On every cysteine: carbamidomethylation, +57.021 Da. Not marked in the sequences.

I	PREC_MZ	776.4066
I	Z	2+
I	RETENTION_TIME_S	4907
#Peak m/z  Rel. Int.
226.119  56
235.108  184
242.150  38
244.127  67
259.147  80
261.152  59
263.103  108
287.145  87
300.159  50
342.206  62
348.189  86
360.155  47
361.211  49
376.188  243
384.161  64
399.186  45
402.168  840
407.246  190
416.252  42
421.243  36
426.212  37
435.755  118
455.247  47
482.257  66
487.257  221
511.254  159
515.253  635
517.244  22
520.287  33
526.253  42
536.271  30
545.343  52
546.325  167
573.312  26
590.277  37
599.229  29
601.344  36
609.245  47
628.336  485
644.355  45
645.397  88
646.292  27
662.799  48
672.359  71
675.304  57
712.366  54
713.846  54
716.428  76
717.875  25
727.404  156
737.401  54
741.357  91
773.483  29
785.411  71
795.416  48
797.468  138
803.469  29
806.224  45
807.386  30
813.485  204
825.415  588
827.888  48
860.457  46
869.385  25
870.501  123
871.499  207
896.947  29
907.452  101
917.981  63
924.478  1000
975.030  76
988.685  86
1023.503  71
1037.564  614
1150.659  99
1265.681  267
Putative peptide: (ac)-LMDLIVNSLYSNK (0.90)
Modifications: acetylation on the N-terminus; Monoisotopic mass: 1550.8014 Da; Matched intensity: 59%; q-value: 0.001; Neutral mass: 1550.799 Da; Residues whose order the peaks leave open: L1-M2, N7-L9, N12-K13
Peaks accounted for: 244.127 = y2-NH3; 259.147 = a2; 261.152 = y2; 287.145 = b2; 348.189 = y3; 384.161 = b3-H2O; 402.168 = b3; 487.257 = a4; 511.254 = y4; 515.253 = b4; 628.336 = b5; 727.404 = b6; 807.386 = y7-H2O; 825.415 = y7; 907.452 = y8-NH3; 924.478 = y8; 1037.564 = y9; 1150.659 = y10; 1265.681 = y11

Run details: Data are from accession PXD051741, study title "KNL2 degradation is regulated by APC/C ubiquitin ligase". Derived from Arabidopsis thaliana. Sample conditions: extract: IgG bead affinity purification, in-gel tryptic digest. Enzyme used for proteolysis: trypsin. Measured on maXis.